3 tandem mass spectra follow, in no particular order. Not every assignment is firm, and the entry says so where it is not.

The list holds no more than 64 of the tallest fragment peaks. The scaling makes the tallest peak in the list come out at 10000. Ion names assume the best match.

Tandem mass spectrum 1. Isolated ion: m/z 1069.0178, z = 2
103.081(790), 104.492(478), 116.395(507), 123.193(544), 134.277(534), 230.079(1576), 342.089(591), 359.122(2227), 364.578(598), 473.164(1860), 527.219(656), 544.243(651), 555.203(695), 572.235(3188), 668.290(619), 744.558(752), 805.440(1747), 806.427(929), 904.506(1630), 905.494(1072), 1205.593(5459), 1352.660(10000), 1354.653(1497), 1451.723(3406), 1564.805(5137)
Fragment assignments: no ion series assigned
Peptide call: unknown

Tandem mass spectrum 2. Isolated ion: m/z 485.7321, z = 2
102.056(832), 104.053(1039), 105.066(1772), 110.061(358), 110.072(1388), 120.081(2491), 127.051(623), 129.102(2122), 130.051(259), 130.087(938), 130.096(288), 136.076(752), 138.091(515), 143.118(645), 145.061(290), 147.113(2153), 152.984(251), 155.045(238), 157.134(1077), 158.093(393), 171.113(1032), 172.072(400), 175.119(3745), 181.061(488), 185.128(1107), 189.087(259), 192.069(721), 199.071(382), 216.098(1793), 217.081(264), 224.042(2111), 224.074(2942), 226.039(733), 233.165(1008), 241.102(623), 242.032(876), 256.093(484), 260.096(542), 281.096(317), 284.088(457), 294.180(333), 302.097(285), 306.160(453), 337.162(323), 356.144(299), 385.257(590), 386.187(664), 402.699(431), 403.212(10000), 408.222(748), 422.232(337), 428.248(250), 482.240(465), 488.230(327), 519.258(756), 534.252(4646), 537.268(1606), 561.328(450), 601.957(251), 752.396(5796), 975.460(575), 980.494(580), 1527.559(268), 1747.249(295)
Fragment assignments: no ion series assigned
Peptide call: no peptide assigned

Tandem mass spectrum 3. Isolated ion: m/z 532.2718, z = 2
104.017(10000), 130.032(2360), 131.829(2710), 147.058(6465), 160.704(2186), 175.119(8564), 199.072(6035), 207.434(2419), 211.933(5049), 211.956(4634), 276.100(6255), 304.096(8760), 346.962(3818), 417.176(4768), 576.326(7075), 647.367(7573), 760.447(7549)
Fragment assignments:
- 175.12: y1 +R
- 576.33: y5
- 647.37: y6 +A
- 760.45: y7 +L
- 304.10: b2 +C[+71.0371]E
- 417.18: b3 +L
- 147.06: a1
- 276.10: a2
Peptide call: C[+71.0371]ELAAAMKR
Confidence: 0.90
Lower-ranked matches: none

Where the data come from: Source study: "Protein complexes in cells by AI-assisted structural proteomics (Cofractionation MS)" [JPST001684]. organism=Bacillus subtilis subsp. subtilis str. 168. Proteins were proteolysed with trypsin. Mass spectrometer: Q Exactive.